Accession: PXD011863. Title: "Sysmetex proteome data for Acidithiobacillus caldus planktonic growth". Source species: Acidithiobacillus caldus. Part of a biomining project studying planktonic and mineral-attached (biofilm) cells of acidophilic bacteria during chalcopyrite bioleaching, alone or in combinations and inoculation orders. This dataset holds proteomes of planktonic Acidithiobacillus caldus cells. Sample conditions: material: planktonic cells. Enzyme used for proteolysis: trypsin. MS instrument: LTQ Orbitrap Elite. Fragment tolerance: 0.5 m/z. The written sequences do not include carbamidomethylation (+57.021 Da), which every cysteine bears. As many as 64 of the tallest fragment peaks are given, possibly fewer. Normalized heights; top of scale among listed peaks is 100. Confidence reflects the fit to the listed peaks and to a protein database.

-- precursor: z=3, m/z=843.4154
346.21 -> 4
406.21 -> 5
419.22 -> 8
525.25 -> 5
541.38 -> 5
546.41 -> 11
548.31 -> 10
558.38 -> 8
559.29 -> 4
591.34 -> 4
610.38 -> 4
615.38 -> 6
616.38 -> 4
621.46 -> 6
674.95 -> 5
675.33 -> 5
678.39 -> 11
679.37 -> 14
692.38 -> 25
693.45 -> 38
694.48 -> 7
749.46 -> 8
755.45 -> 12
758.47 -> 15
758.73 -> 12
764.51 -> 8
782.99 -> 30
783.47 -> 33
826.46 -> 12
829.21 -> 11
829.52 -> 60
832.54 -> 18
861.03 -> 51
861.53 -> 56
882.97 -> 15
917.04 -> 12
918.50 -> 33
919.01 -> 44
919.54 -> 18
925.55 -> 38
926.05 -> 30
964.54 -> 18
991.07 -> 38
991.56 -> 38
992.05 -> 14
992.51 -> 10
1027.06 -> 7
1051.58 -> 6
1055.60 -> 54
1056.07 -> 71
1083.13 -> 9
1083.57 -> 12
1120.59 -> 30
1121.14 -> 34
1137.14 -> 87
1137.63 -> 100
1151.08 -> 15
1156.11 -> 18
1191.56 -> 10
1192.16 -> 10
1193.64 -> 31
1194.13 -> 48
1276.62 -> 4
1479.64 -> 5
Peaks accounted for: {"346.21": "y4", "546.41": "y6", "693.45": "y7", "764.51": "y8", "525.25": "y10^2+", "610.38": "y12^2+", "674.95": "y13^2+", "782.99": "y15^2+", "832.54": "y16^2+", "861.03": "y17^2+", "925.55": "y18^2+", "991.07": "y19^2+", "1055.60": "y20^2+", "1137.14": "y21^2+", "758.47": "y21^3+", "1193.64": "y22^2+", "419.22": "b3", "548.31": "b4", "679.37": "b5", "964.54": "b8", "1051.58": "b9", "1479.64": "b13", "882.97": "b15^2+", "918.50": "b16^2+", "1156.11": "b21^2+", "1191.56": "b22^2+", "1083.13": "b19-H2O^2+", "1120.59": "y11 or b20^2+", "694.48": "y7 13C"}
Proposed peptide: (carb)-VLYEMEGVSEEVAREAFSLGAAK, probable
Formula: C110H174N28O38S
Theoretical neutral mass: 2527.2265 Da
Precursor error: -0.8 ppm
Intensity explained: 45%
Backbone bonds with an ion: 18 of 22
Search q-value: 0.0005
Source protein: Large ribosomal subunit protein uL16 (rplP, A0A1E7YQN8)
Protein positions: 102-124
Measured neutral mass: 2527.224 Da
Order not fixed by the main ion series: V12-A13, R14-E15, S18-L19, G20-A21